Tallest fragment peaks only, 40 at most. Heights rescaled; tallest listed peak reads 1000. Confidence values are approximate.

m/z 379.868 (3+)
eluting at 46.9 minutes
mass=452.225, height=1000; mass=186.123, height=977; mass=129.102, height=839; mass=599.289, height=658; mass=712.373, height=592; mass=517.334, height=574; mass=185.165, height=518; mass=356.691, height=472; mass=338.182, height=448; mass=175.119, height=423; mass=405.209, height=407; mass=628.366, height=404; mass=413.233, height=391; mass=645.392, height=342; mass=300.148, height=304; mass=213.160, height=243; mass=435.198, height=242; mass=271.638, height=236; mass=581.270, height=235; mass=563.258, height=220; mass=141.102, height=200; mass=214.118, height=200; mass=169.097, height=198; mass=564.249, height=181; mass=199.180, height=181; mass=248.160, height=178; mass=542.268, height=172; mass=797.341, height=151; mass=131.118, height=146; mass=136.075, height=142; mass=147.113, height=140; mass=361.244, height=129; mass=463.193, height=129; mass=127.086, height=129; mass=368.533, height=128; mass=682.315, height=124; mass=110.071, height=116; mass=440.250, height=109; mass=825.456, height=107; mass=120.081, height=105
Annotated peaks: 175.119 (y1 +R), 338.182 (y2 +Y), 452.225 (y3 +N), 581.270 (y4 +E), 682.315 (y5 +T), 797.341 (y6 +D), 435.198 (y3-17), 563.258 (y4-18), 136.075 (imm Y)
Possible peptides:
* VKLDTENYR, 0.98
Chemical formula: C49H80N14O17
Calculated mass: 1136.5826 Da
Intensity explained: 24%
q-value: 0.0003
Probable second peptide in the scan: NVVLLGHGGSGK/3 at m/z 379.88, with 147.113 (y1), 214.118 (b2), 405.209 (y5), 542.268 (y6), 599.289 (y7), 712.373 (y8), 825.456 (y9)

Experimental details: Recorded for this sample: material: cell lysate; treatment: vehicle (DMSO); time: 4 h. Proteins were cut into peptides with trypsin. Spectra were acquired on Orbitrap Fusion.